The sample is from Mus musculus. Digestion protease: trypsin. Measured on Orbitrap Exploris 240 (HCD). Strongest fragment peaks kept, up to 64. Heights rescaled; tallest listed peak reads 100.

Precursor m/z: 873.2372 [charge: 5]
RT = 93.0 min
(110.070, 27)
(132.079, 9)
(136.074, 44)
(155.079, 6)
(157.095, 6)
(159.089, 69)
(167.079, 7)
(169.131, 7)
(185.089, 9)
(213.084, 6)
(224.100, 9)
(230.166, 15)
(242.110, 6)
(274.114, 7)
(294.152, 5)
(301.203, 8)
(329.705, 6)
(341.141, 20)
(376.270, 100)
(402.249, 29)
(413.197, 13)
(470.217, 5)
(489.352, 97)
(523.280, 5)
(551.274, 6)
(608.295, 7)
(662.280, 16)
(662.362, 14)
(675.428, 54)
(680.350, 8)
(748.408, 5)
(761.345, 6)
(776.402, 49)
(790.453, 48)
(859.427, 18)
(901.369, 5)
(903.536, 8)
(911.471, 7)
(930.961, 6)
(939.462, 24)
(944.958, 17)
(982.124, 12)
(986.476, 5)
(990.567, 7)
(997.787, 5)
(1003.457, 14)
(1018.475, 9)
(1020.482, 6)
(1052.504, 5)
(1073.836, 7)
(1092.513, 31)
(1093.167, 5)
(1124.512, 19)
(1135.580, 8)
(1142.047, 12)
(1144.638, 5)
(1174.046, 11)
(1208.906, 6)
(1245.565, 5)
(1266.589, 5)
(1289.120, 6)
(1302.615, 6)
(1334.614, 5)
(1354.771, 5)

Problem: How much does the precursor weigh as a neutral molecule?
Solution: A neutral mass of 4361.150 Da follows from (m/z − 1.00728) × 5.

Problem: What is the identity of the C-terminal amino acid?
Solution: K, lysine.

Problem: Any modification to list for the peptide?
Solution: Yes, as follows: a TMT 6/10/11-plex tag on the N-terminus, oxidation on M16 and a TMT 6/10/11-plex tag on K35.

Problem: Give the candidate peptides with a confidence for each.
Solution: [TMT6plex]-ATPYNYPVPVRDDGNM[Oxidation]PDVPSHPQDPLGPSLDWLK[TMT6plex] - 0.90

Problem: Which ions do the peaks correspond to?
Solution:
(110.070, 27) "H immonium"
(132.079, 9) "none"
(136.074, 44) "Y immonium"
(155.079, 6) "int(GP)"
(157.095, 6) "int(PS-CO)"
(159.089, 69) "W immonium"
(167.079, 7) "int(PS-H2O)"
(169.131, 7) "none"
(185.089, 9) "int(PS)"
(213.084, 6) "int(PD)"
(224.100, 9) "int(GPS-H2O)"
(230.166, 15) "tag ion"
(242.110, 6) "int(GPS)"
(274.114, 7) "none"
(294.152, 5) "none"
(301.203, 8) "b1"
(329.705, 6) "y3-NH3²⁺"
(341.141, 20) "int(PQD)"
(376.270, 100) "y1"
(402.249, 29) "b2"
(413.197, 13) "int(PSLD)"
(470.217, 5) "none"
(489.352, 97) "y2"
(523.280, 5) "none"
(551.274, 6) "int(PQDPL)"
(608.295, 7) "int(PQDPLG)"
(662.280, 16) "int(PSHPQD)"
(662.362, 14) "b4"
(675.428, 54) "y3"
(680.350, 8) "none"
(748.408, 5) "a5"
(761.345, 6) "none"
(776.402, 49) "b5"
(790.453, 48) "y4"
(859.427, 18) "b13²⁺"
(901.369, 5) "none"
(903.536, 8) "y5"
(911.471, 7) "a6"
(930.961, 6) "none"
(939.462, 24) "b6"
(944.958, 17) "b15²⁺"
(982.124, 12) "none"
(986.476, 5) "none"
(990.567, 7) "y6"
(997.787, 5) "none"
(1003.457, 14) "b25³⁺"
(1018.475, 9) "b16²⁺"
(1020.482, 6) "none"
(1052.504, 5) "none"
(1073.836, 7) "none"
(1092.513, 31) "b28³⁺"
(1093.167, 5) "none"
(1124.512, 19) "b18²⁺"
(1135.580, 8) "b8"
(1142.047, 12) "none"
(1144.638, 5) "y8"
(1174.046, 11) "b19²⁺"
(1208.906, 6) "none"
(1245.565, 5) "none"
(1266.589, 5) "none"
(1289.120, 6) "none"
(1302.615, 6) "none"
(1334.614, 5) "b22²⁺"
(1354.771, 5) "y10"

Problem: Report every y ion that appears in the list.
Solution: y1, y2, y3, y4, y5, y6, y8 and y10.

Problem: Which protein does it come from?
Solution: NADH dehydrogenase [ubiquinone] 1 alpha subcomplex subunit 3 (Ndufa3, Q9CQ91), residues 48 to 82.